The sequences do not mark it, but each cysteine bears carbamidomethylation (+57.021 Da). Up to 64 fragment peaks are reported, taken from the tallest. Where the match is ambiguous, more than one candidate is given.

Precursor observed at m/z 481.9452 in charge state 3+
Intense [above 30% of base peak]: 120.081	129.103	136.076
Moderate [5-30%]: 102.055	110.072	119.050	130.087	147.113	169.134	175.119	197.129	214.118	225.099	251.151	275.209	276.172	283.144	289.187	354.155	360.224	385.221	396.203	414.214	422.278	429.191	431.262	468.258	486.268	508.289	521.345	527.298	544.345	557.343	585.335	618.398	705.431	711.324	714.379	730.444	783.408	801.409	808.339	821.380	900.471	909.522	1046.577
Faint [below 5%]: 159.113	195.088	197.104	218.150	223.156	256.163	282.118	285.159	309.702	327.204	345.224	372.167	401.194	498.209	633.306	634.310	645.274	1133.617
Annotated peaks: y1-H2O at 129.103; b2-NH3 2+ at 120.081; y6 at 544.345; b5 at 585.335; b4 at 486.268; y5 at 431.262; y1 at 147.113; y1-NH3 at 130.087; b6 at 714.379; a5 at 557.343; y4 at 360.224; b7 at 801.409; y8 at 730.444; b4-H2O at 468.258; y3 at 289.187; b8 at 900.471; imm(E) at 102.055; int(AAA) at 214.118; b3 at 385.221; y2 at 218.150; int(LAAA) at 327.204
First choice: RVETVESVLAAAAK
Posterior probability: 99%
Modifications: none
Mass error: +3.1 ppm
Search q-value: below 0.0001
Protein match: biotin synthase (BJF96_g5805, A0A2J8DK11)
Neutral mass: 1442.814 Da

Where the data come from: Sample organism: Verticillium dahliae JR2. Recorded for this sample: strain: JR2; material: mycelium; medium: potato dextrose medium; time: 72 h growth; extract: GFP-Trap affinity pull-down. Protein cleavage by trypsin. Recorded on Q Exactive HF. The peak lists were processed by MaxQuant, which moves fragments of known charge to their 1+ m/z.